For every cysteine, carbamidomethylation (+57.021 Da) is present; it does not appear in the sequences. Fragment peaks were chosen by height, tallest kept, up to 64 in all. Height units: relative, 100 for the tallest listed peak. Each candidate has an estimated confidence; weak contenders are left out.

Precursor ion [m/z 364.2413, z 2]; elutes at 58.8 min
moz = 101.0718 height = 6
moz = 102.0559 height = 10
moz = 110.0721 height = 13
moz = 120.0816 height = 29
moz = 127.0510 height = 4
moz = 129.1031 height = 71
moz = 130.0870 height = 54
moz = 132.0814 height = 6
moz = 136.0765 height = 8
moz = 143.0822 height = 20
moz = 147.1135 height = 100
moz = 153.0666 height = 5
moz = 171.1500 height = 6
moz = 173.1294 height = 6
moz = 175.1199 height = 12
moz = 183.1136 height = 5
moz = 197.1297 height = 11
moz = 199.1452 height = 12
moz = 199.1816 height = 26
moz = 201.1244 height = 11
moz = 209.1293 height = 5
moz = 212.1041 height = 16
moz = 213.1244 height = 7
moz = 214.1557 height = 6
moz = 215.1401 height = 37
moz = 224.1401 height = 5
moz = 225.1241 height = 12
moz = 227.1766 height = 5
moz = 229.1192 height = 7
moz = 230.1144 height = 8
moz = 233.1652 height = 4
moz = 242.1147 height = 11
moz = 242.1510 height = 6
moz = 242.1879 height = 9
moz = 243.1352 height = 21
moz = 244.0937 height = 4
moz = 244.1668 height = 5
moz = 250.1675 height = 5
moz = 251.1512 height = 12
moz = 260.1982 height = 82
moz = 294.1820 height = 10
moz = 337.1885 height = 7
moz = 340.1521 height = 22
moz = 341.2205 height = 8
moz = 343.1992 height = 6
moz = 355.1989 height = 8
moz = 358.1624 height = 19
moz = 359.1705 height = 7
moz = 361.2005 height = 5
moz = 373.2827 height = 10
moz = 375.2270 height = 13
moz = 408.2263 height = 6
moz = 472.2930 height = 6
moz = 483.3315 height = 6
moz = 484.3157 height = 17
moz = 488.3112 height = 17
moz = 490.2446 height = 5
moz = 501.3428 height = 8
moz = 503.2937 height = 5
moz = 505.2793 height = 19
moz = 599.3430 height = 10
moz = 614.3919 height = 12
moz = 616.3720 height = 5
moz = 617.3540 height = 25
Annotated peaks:
147.1135  y1
244.1668  y2
614.3919  y6
215.1401  b2
484.3157  b5
129.1031  y1-H2O
130.0870  y1-NH3
197.1297  b2-H2O
ID: LTVIGPK
Confidence: 0.80
Competing matches: none in contention

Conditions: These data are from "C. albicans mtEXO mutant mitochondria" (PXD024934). The sample is from Candida albicans. Digestion was done with trypsin. How were the spectra acquired? On LTQ Orbitrap Elite, using HCD.